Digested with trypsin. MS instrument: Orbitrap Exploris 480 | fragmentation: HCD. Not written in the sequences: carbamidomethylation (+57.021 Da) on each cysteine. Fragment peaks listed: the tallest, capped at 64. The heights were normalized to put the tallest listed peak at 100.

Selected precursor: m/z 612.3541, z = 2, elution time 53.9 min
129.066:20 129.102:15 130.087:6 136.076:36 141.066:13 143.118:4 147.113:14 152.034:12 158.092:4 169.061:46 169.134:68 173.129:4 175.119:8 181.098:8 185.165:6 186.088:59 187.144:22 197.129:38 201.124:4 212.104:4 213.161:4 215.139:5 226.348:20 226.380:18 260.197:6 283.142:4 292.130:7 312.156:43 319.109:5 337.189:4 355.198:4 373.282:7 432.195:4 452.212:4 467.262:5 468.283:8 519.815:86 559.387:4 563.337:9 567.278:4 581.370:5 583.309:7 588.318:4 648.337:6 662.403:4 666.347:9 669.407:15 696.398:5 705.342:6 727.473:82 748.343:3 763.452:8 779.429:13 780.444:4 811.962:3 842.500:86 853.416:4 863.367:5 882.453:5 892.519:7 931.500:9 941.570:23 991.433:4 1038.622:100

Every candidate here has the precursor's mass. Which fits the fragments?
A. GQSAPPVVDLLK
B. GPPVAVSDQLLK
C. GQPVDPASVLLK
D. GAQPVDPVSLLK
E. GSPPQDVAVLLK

Answer C: GQPVDPASVLLK. How many b and y ions match? 6 for A, 3 for B, 11 for C, 5 for D and 3 for E.

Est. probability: 0.99
Fragment assignments: y10 at 1038.622 | y8 at 842.500 | y10^2 at 519.815 | y7 at 727.473 | internal PV-28 at 169.134 | b2 at 186.088 | b2-17 at 169.061 | internal PVD at 312.156 | internal PV at 197.129 | y9 at 941.570 | y1-18 at 129.102 | y1 at 147.113 | internal PASVL at 468.283 | y3 at 373.282 | y1-17 at 130.087 | y2 at 260.197 | internal VL-28 at 185.165 | internal PASVLL at 581.370 | a2 at 158.092 | b3 at 283.142 | y5 at 559.387 | internal VL at 213.161 | internal PASV at 355.198 | internal PVDPAS at 567.278